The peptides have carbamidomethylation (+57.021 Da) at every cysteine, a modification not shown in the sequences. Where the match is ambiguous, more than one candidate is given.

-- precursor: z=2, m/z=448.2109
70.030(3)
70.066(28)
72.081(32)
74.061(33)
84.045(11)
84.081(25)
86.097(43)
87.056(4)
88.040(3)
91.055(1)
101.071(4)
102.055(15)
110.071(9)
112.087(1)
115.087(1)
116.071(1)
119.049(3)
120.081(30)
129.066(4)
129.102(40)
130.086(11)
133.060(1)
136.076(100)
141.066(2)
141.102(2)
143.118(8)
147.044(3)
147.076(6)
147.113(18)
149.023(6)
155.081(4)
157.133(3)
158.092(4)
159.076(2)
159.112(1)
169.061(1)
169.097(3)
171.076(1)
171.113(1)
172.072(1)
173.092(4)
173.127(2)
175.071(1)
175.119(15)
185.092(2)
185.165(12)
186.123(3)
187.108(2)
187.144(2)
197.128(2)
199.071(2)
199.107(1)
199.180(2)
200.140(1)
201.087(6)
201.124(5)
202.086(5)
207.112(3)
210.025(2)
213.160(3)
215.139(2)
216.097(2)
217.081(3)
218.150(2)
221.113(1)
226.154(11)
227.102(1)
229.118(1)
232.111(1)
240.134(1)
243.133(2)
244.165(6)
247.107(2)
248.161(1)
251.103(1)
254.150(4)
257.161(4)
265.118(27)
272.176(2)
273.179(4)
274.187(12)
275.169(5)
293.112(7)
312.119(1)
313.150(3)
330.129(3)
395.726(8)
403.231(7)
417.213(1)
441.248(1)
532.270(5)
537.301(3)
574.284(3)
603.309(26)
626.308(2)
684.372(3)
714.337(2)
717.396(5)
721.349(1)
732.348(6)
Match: YEAEEVR
P(correct): 0.99
Other possibilities: n/a
Elemental formula: C38H58N10O15; Error: -1.2 ppm; Share of listed intensity explained: 38%; Cleavages seen: 6 of 6; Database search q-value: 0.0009; Residues whose order the peaks leave open: none
Interpreted peaks:
72.081 V immonium
84.045 E-H2O immonium
102.055 E immonium
112.087 R-NH3 immonium
136.076 Y immonium
158.092 y1-NH3
175.119 y1
257.161 y2-NH3
265.118 a2
274.187 y2
293.112 b2
312.119 int(EAE-H2O)
330.129 int(EAE)
403.231 y3
532.270 y4
603.309 y5
714.337 y6-H2O
732.348 y6

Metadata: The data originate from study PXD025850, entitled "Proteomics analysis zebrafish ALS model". The biological material was derived from Danio rerio. Sample conditions: material: whole larvae; time: 6 days post fertilization. Proteins were cut into peptides with trypsin. The instrument in this experiment was Q Exactive.